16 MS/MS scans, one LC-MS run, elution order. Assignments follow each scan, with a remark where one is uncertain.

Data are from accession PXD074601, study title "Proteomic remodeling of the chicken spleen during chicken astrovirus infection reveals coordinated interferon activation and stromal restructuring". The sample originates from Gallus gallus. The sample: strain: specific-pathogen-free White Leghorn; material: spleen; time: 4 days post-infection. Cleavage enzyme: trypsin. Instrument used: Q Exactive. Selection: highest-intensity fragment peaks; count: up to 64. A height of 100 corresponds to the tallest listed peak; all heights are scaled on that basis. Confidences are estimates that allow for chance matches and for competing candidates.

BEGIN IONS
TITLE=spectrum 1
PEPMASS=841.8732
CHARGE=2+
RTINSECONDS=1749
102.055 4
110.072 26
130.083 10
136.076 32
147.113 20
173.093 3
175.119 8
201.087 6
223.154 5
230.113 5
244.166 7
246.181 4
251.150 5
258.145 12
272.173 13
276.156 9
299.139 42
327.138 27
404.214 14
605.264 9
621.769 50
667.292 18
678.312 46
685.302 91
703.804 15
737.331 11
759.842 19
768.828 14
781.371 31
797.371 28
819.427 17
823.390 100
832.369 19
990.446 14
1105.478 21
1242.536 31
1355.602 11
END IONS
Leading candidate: YYLHDDREGEGAEK at M+1
Confidence: near certain, 99%
Organism: Gallus gallus
What each peak is: y11++ = 621.769, y12++ = 678.312, a2+ = 299.139, imm Y = 136.076, y11+ = 1242.536, b2+ = 327.138, imm H = 110.072, y10+ = 1105.478, y1+ = 147.113, precursor-H2O++ = 832.369, y13++ = 759.842, b12++ = 703.804, y9+ = 990.446, y4+ = 404.214, y2-H2O+ = 258.145, y12+ = 1355.602, y2+ = 276.156, internal-AE = 201.087, internal-LH-CO = 223.154, internal-LH = 251.150, imm E = 102.055, internal-AE-CO = 173.093

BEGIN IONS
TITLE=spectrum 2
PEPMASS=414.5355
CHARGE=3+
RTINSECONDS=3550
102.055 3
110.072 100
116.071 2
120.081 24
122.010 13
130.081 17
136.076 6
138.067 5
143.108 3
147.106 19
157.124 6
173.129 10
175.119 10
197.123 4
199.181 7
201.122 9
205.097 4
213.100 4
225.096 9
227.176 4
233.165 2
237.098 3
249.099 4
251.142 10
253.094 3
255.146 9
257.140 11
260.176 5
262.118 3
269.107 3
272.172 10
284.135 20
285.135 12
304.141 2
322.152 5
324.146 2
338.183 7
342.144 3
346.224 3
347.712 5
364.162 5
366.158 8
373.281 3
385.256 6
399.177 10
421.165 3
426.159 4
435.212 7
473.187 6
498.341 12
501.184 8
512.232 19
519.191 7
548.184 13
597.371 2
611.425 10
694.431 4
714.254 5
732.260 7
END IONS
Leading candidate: HFGGC(mmts)PSHLIK
Confidence: likely, 75%
Also possible: other (long shot, 25%)
What each peak is: imm H = 110.072, imm F = 120.081, b2+ = 285.135, a2+ = 257.140, b4+ = 399.177, internal-SHL = 338.183, b7+ = 732.260, b7-H2O+ = 714.254, internal-PSH = 322.152, y6+ = 694.431, b8-H2O++ = 426.159, internal-FGG = 262.118, y3+ = 373.281, b3-H2O+ = 324.146, y5+ = 597.371, internal-PSH-H2O = 304.141

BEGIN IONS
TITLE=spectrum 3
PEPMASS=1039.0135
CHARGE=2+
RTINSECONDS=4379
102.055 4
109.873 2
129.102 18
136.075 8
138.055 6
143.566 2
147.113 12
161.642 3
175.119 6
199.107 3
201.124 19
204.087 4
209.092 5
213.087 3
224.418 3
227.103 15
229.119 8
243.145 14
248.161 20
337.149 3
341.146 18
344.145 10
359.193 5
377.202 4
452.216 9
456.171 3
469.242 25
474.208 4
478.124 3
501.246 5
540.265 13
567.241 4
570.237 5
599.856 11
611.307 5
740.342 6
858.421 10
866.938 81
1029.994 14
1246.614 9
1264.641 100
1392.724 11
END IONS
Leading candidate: DIDPENKPVSLQEAYETK at M+1
Confidence: near certain, 99%
Organism: Gallus gallus
What each peak is: y11+ = 1264.641, y15++ = 866.938, internal-PENK = 469.242, y2+ = 248.161, a2+ = 201.124, y1-H2O+ = 129.102, internal-PEN = 341.146, internal-PE = 227.103, precursor-NH3++ = 1029.994, internal-NK = 243.145, y4+ = 540.265, y1+ = 147.113, y12+ = 1392.724, y15-NH3++ = 858.421, b3+ = 344.145, y11-H2O+ = 1246.614, imm Y = 136.075, b2+ = 229.119, y6+ = 740.342, y5+ = 611.307, internal-PE-H2O = 209.092, y3-H2O+ = 359.193, b5+ = 570.237, imm E = 102.055, y3+ = 377.202, internal-DPEN = 456.171, internal-PE-CO = 199.107, internal-DP = 213.087

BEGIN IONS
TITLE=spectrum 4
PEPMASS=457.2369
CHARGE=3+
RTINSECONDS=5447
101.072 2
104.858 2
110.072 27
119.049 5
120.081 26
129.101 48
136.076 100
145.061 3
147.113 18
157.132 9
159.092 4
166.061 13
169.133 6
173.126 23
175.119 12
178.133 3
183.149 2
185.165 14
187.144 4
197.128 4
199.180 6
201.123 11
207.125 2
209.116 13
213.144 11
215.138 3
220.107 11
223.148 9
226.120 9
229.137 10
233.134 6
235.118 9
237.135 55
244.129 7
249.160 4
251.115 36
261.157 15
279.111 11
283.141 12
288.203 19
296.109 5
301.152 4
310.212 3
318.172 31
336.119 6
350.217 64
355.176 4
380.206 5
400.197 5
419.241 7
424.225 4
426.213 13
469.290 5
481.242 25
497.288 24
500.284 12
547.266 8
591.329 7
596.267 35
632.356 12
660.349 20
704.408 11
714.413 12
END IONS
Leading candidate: VHIFYIDYGNK at M+1
Confidence: near certain, 99%
Organism: Gallus gallus
What each peak is: imm Y = 136.076, b3+ = 350.217, b2+ = 237.135, y1-H2O+ = 129.101, y5+ = 596.267, y3+ = 318.172, imm H = 110.072, imm F = 120.081, y4+ = 481.242, b4+ = 497.288, b5+ = 660.349, y1+ = 147.113, y2+ = 261.157, a5+ = 632.356, y2-NH3+ = 244.129, internal-DYG = 336.119, a4+ = 469.290, internal-IFY = 424.225, y6++ = 355.176, y3-NH3+ = 301.152

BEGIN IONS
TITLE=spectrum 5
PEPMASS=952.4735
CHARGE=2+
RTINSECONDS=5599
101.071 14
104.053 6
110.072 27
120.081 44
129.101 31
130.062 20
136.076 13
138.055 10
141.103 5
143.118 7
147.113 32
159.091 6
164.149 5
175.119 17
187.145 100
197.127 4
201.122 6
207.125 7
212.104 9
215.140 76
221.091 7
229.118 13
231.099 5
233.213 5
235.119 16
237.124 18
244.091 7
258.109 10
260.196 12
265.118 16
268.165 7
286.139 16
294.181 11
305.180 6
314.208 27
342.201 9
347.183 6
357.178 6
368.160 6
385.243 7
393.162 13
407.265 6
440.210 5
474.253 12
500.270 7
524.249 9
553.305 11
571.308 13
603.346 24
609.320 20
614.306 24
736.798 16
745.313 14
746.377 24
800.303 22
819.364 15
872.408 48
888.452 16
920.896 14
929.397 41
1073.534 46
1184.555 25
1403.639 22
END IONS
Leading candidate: TIVADAMQGQAAHSDLFK at M+1
Confidence: near certain, 99%
Organism: Gallus gallus
What each peak is: a2+ = 187.145, b2+ = 215.140, y10+ = 1073.534, imm F = 120.081, y1+ = 147.113, y1-H2O+ = 129.101, b3+ = 314.208, imm H = 110.072, y11-NH3+ = 1184.555, y6+ = 746.377, y5+ = 609.320, internal-VAD = 286.139, y8+ = 888.452, imm Q = 101.071, internal-DL = 229.118, b6+ = 571.308, b6-H2O+ = 553.305, y2+ = 294.181, internal-ADA = 258.109, b4+ = 385.243, b5+ = 500.270, internal-DL-CO = 201.122, internal-VADA = 357.178, y3+ = 407.265, imm M = 104.053, b2-H2O+ = 197.127

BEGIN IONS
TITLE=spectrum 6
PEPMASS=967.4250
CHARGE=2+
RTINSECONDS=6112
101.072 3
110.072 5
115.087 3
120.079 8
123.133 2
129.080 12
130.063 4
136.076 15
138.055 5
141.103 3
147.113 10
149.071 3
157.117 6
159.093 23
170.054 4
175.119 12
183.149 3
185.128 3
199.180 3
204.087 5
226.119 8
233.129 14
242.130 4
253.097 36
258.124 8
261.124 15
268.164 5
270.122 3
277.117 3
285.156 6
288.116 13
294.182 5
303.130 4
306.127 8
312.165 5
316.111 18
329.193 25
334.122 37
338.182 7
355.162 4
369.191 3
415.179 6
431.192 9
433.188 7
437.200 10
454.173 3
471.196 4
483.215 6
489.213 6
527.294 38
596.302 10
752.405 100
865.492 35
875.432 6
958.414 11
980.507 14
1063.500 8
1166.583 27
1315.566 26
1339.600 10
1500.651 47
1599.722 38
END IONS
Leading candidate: WM(ox)VGQC(mmts)GEDIPQPTPGR at M+1
Confidence: very likely, 95%
Organism: Gallus gallus
What each peak is: y7+ = 752.405, y14+ = 1500.651, y15+ = 1599.722, y5+ = 527.294, b2+ = 334.122, y8+ = 865.492, y11+ = 1166.583, y12+ = 1315.566, y3+ = 329.193, imm W = 159.093, b2-H2O+ = 316.111, y9+ = 980.507, y1+ = 175.119, precursor-NH3++ = 958.414, a2+ = 306.127, internal-PQ = 226.119, b3+ = 433.188, internal-VGQ = 285.156, b3-H2O+ = 415.179, y3-NH3+ = 312.165, b2-CH4SO+ = 270.122, imm Q = 101.072, b3-CH4SO+ = 369.191

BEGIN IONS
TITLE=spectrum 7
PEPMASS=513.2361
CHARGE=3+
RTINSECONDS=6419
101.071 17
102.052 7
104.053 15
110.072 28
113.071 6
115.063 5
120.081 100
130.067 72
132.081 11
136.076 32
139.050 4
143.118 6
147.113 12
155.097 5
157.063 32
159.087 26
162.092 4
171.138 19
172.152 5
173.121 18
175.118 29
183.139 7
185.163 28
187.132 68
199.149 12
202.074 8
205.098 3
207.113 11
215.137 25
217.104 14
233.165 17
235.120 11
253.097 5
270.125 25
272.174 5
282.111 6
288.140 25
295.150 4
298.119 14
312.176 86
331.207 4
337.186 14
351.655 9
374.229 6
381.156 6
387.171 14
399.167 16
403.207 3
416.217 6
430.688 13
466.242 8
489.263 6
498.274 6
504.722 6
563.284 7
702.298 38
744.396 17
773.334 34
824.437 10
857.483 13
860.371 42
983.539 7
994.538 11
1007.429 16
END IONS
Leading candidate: EWTLFSAGMSDHR at M+1
Confidence: near certain, 99%
What each peak is: imm F = 120.081, y2+ = 312.176, y8+ = 860.371, y6+ = 702.298, y7+ = 773.334, y1+ = 175.118, imm H = 110.072, internal-TL = 215.137, y9+ = 1007.429, b3-H2O+ = 399.167, imm M = 104.053, b2-H2O+ = 298.119, y7++ = 387.171, y8++ = 430.688, y6++ = 351.655, y2-NH3+ = 295.150, y3-H2O++ = 205.098

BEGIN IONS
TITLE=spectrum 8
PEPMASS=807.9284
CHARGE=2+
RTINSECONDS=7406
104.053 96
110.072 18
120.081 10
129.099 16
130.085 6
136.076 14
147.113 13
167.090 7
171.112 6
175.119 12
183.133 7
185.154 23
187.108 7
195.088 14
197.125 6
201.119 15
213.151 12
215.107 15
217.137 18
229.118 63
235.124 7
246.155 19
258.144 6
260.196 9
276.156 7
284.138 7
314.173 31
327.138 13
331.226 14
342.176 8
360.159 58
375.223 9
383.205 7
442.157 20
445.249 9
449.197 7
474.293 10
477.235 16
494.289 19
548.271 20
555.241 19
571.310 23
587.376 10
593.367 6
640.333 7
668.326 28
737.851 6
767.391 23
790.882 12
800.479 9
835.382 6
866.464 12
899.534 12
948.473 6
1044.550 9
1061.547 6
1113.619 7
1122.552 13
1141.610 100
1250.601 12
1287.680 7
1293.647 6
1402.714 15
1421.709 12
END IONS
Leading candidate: LDMIPNDDILVVEK at M+1
Confidence: near certain, 99%
Organism: Gallus gallus
What each peak is: y10+ = 1141.610, imm M = 104.053, b2+ = 229.118, b3+ = 360.159, internal-PNDDIL = 668.326, y10++ = 571.310, internal-PNDD = 442.157, internal-PNDDI = 555.241, y1+ = 147.113, b10-H2O+ = 1122.552, y5+ = 587.376, y4+ = 474.293, y3+ = 375.223, y9+ = 1044.550, y2+ = 276.156, y1-NH3+ = 130.085, y2-H2O+ = 258.144

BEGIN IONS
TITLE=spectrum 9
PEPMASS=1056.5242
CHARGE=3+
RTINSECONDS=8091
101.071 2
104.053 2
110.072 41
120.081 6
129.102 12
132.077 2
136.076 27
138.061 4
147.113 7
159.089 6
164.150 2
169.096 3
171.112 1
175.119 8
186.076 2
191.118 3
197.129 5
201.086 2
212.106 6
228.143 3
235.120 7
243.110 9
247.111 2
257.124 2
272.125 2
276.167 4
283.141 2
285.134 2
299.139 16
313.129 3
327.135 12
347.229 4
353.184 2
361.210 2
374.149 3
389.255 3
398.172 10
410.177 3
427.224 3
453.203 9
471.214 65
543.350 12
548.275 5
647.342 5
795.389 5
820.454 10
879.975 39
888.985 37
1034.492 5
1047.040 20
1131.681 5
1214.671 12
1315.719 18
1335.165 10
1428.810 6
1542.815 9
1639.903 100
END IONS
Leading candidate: YYAVN(deam)YPLRDGIDDESYEAIFKPVISK at M+1
Confidence: toss-up, 45%
Also possible: YYAVNYPLRDGIDDESYEAIFKPVISK at M+2 (long shot, 10%); other (toss-up, 45%)
Deamidation and a 13C precursor both add about 1 Da.
What each peak is (best match): imm Y = 136.076, a2+ = 299.139, y5+ = 543.350, y1-H2O+ = 129.102, b2+ = 327.135, b3+ = 398.172, y1+ = 147.113, imm F = 120.081, y10+ = 1131.681, y3+ = 347.229

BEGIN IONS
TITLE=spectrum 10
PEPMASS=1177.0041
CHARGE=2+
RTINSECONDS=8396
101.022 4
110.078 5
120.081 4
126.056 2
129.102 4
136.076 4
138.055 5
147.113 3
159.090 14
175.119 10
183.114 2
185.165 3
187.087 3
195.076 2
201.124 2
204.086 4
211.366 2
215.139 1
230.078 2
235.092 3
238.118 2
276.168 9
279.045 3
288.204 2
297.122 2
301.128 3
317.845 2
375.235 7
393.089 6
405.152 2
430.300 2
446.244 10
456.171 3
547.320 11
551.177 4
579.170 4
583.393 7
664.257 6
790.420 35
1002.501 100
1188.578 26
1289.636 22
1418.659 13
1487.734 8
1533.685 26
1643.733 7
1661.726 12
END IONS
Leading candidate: IC(mmts)EGGWQDETWPDGWTAVTR
Confidence: near certain, 99%
Organism: Gallus gallus
What each peak is: y9+ = 1002.501, y7+ = 790.420, y13+ = 1533.685, y10+ = 1188.578, y11+ = 1289.636, imm W = 159.090, y12+ = 1418.659, y5+ = 547.320, y1+ = 175.119, y2+ = 276.168, y14-H2O+ = 1643.733, y3+ = 375.235, internal-C(mmts)EGG = 393.089, internal-C(mmts)E = 279.045, a2+ = 235.092, internal-GGW = 301.128, internal-VT = 201.124, internal-VT-H2O = 183.114

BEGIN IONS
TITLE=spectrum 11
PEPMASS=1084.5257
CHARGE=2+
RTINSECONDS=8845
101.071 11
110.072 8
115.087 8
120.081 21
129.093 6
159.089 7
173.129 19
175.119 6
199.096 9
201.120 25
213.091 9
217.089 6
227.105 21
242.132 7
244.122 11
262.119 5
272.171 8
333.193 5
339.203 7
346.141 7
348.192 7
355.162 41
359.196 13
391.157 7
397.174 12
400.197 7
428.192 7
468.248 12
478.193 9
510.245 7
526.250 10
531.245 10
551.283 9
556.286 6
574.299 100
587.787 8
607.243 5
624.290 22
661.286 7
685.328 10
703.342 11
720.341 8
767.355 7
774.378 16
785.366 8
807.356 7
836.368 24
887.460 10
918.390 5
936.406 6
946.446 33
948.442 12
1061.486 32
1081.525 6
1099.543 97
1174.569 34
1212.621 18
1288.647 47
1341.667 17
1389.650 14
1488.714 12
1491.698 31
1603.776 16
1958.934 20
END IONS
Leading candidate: TVFSENFEIPDIAEPGSWK at M+2
Confidence: near certain, 98%
What each peak is: y5+ = 574.299, y10+ = 1099.543, internal-AEPG = 355.162, b2+ = 201.120, internal-EP = 227.105, imm F = 120.081, a2+ = 173.129, y11+ = 1212.621, y12+ = 1341.667, y7+ = 774.378, y6+ = 703.342, internal-PDIAE = 526.250, y6-H2O+ = 685.328, y8+ = 887.460, internal-FSEN = 478.193, imm W = 159.089, internal-PGSW = 428.192, b6-NH3+ = 661.286, b3+ = 348.192, y10-H2O+ = 1081.525, y5-H2O+ = 556.286, b8-H2O+ = 936.406, y2+ = 333.193, internal-NF = 262.119

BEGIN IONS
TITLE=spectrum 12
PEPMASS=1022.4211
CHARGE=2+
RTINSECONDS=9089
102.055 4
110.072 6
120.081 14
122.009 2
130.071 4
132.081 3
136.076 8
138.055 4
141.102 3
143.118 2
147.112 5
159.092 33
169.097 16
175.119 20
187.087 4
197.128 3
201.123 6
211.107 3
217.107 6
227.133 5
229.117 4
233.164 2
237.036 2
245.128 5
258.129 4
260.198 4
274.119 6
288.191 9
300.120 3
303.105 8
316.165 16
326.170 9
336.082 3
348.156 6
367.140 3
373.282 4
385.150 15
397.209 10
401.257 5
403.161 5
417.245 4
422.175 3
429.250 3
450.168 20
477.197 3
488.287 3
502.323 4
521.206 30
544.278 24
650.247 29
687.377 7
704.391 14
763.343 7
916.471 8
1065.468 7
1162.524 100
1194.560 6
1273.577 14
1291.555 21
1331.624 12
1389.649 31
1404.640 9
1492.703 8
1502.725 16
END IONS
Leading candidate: ESWC(mmts)SLEPC(mmts)PDSSLLER at M+1
Confidence: near certain, 99%
Organism: Gallus gallus
What each peak is: y10+ = 1162.524, imm W = 159.092, y11+ = 1291.555, y1+ = 175.119, b3-H2O+ = 385.150, y6+ = 704.391, y12+ = 1404.640, y8+ = 916.471, y9+ = 1065.468, b3+ = 403.161, y3+ = 417.245, a1+ = 102.055, internal-PDS = 300.120

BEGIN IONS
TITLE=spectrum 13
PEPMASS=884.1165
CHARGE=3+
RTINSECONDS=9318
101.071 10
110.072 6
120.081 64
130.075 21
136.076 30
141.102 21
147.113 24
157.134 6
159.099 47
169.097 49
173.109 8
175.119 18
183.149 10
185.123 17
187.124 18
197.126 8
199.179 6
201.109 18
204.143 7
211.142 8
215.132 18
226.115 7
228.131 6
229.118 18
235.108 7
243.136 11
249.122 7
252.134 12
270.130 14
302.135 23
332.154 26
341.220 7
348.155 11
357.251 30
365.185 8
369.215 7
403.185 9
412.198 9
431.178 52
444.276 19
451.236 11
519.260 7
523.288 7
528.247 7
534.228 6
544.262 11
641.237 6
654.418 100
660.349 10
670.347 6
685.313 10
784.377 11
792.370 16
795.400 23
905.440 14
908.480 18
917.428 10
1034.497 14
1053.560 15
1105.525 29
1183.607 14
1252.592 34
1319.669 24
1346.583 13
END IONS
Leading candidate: SDVEIPATVTAFSFEDDAVPLSPLK at M+2
Confidence: very likely, 90%
What each peak is: y6+ = 654.418, imm F = 120.081, b4+ = 431.178, y3+ = 357.251, y1+ = 147.113, b3+ = 302.135, y4+ = 444.276, b5+ = 544.262, a4+ = 403.185, internal-PATV = 369.215

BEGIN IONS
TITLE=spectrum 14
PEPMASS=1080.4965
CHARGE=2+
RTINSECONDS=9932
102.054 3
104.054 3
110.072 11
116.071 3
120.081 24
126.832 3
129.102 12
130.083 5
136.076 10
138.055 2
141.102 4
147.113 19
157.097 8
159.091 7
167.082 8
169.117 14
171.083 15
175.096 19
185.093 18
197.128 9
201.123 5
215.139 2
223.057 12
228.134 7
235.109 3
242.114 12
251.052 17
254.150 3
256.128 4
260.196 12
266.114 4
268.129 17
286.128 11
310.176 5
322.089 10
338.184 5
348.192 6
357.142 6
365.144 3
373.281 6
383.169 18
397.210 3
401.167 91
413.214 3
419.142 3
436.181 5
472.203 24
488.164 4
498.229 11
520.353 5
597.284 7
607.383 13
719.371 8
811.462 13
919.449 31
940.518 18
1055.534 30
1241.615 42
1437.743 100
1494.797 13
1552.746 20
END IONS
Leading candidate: TC(mmts)APSTDPVWDEGFSFLIK at M+1
Confidence: near certain, 99%
Organism: Gallus gallus
What each peak is: y12+ = 1437.743, internal-PSTD = 401.167, y10+ = 1241.615, y16++ = 919.449, y9+ = 1055.534, imm F = 120.081, y13+ = 1552.746, y1+ = 147.113, internal-PS = 185.093, y8+ = 940.518, b2+ = 251.052, y5+ = 607.383, y7+ = 811.462, y2+ = 260.196, y1-H2O+ = 129.102, a2+ = 223.057, b3+ = 322.089, internal-PV = 197.128, y12++ = 719.371, internal-PS-H2O = 167.082, internal-PS-CO = 157.097, internal-PSTDPV = 597.284, imm W = 159.091, y3+ = 373.281, internal-SFL = 348.192, y4+ = 520.353, b5-H2O+ = 488.164, internal-APS = 256.128, imm E = 102.054, b4+ = 419.142, internal-FS = 235.109

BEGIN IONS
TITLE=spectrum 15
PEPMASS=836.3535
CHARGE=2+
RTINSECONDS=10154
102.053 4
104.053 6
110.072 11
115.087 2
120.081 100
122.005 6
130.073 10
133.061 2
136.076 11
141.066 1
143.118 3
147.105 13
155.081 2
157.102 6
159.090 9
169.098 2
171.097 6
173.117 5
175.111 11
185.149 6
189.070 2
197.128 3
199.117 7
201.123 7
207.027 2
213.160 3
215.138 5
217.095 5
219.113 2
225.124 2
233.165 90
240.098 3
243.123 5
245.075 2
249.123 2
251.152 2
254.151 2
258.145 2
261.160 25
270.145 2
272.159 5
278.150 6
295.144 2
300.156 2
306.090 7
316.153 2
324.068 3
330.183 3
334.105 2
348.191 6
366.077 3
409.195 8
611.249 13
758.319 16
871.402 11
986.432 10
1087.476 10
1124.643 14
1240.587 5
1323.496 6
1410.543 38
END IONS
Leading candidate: FISSC(mmts)TDLFSDMMK at M+1
Confidence: near certain, 99%
Organism: Gallus gallus
What each peak is: imm F = 120.081, a2+ = 233.165, y12+ = 1410.543, b2+ = 261.160, y6+ = 758.319, y5+ = 611.249, y7+ = 871.402, y8+ = 986.432, y9+ = 1087.476, y3+ = 409.195, internal-IS = 201.123, b3+ = 348.191, y11+ = 1323.496, y2+ = 278.150, imm M = 104.053, b3-H2O+ = 330.183, internal-C(mmts)TD = 366.077, internal-SSC(mmts) = 324.068, internal-SDM = 334.105

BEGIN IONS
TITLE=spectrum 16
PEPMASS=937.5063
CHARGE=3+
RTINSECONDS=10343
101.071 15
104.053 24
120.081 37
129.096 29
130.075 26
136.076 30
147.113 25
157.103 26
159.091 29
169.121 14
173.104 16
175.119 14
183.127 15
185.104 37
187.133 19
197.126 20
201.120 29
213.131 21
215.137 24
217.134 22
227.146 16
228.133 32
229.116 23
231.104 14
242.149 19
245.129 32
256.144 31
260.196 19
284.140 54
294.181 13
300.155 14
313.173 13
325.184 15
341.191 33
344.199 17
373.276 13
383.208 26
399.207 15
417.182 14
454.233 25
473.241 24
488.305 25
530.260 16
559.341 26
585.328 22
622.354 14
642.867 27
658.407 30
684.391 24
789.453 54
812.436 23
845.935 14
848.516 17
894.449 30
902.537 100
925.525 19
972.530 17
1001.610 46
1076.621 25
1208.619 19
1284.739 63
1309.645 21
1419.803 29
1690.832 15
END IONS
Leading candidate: GTNNTTLITAAEMAPFVEVLLTNLFK at M+2
Confidence: toss-up, 45%
Also possible: other (toss-up, 55%)
What each peak is: imm F = 120.081, y12+ = 1419.803, y1+ = 147.113, y9+ = 1076.621, imm M = 104.053, y7+ = 848.516, y5+ = 622.354, y2+ = 294.181